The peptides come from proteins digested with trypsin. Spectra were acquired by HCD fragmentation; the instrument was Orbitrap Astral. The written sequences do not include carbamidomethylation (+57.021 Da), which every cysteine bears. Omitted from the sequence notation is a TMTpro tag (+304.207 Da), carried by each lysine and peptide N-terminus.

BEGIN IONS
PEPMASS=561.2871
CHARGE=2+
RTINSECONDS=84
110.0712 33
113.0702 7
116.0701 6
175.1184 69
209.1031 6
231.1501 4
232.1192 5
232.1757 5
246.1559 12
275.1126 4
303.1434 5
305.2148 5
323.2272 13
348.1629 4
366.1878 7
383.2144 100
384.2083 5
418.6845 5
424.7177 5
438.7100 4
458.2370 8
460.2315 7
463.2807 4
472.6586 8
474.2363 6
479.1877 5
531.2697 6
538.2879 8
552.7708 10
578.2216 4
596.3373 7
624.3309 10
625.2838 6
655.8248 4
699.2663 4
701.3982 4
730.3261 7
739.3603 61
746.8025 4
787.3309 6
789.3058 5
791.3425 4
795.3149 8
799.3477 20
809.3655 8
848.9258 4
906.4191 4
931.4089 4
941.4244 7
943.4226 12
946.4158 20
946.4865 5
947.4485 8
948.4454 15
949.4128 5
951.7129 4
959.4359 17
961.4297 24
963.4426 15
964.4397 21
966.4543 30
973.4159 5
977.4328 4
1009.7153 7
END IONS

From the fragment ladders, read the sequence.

The precursor, m/z 561.2871 with charge state 2+, has neutral mass 1120.560 Da.

y-ion ladder, read starting at the C-terminus, from H2O plus a proton (19.018):
y1 175.1184: +156.1006 = R
y2 246.1559: +71.0375 = A
y3 383.2144: +137.0585 = H
y ion 730.3261: +347.1117 = an unresolved gap
From: last y ion; to: whole peptide (MH+); difference: 391.24 = S with the terminal +304.21

In the b series, reading runs from the N-terminus and begins at a proton (1.007):
b ion 624.3309: +623.3236 = an unresolved gap
b ion 739.3603: +115.0294 = D
b ion 947.4485: +208.0882 = possibly A + H (order not shown)
Delta mass, final b ion to full peptide (MH+ minus water): 156.11 = R

Joining the ladders at b 624.3309 and y 730.3261: 232.08 = possibly M + T (order not shown)

From these steps alone: S(232.08 Da)DHAR.

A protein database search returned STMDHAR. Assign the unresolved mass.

- TM: calculated 232.088, observed 232.08
Total: 1120.562 Da calculated, 1120.560 Da from the precursor.

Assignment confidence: strong, 85%
Ions assigned:
- 175.12: y(1)
- 246.16: y(2)
- 383.21: y(3)
- 730.33: y(6)
- 624.33: b(3)
- 739.36: b(4)
- 438.71: b(5)++
- 947.45: b(6)
- 474.24: b(6)++
- 366.19: y(3)-NH3
- 596.34: a(3)
- 552.77: precursor-NH3++
- 209.10: int(HA)
- 110.07: imm(H)
- 305.21: whole tag